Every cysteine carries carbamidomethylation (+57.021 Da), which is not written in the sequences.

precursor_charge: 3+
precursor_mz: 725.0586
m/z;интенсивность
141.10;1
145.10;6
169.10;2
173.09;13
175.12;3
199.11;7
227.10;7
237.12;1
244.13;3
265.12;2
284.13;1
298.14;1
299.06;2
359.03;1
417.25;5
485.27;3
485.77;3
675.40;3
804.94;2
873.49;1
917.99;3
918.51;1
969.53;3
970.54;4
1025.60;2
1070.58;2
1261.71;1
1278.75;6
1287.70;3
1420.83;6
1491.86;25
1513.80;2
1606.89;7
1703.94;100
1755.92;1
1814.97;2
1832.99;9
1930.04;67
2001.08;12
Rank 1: TAAPEPDAAAPRPVAIIDLER, 99%
Precursor mass error: +0.0 ppm
Protein: PHD and RING finger domain-containing protein 1-like (LOC113500189, A0A7E5W7U6)
Protein positions: 1596-1616
Observed mass: 2172.154 Da
Residues whose order the peaks leave open: T1-A2, P11-R12, P13-D18, L19-E20
Ion assignments: 1703.94 y16 | 1930.04 y18 | 1491.86 y14 | 173.09 b2 | 2001.08 y19 | 1832.99 y17 | 227.10 internal PE | 199.11 internal PE-CO | 1606.89 y15 | 145.10 a2 | 1420.83 y13 | 1278.75 y11 | 417.25 y3 | 675.40 y12++ | 244.13 b3 | 175.12 y1 | 169.10 internal AP | 1025.60 y9 | 1814.97 y17-H2O | 298.14 internal APE | 284.13 internal PDA | 141.10 internal AP-CO

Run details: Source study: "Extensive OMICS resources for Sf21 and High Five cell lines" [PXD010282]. Species listed for the study: Spodoptera frugiperda and Trichoplusia ni. Sample conditions: strain: High Five; material: cells; extract: tryptic peptides, high pH reversed-phase prefractionated; method: MaxQuant Andromeda peak list, HCD FTMS. Digest: trypsin. The software merged each recognised isotope cluster into one peak at charge 1.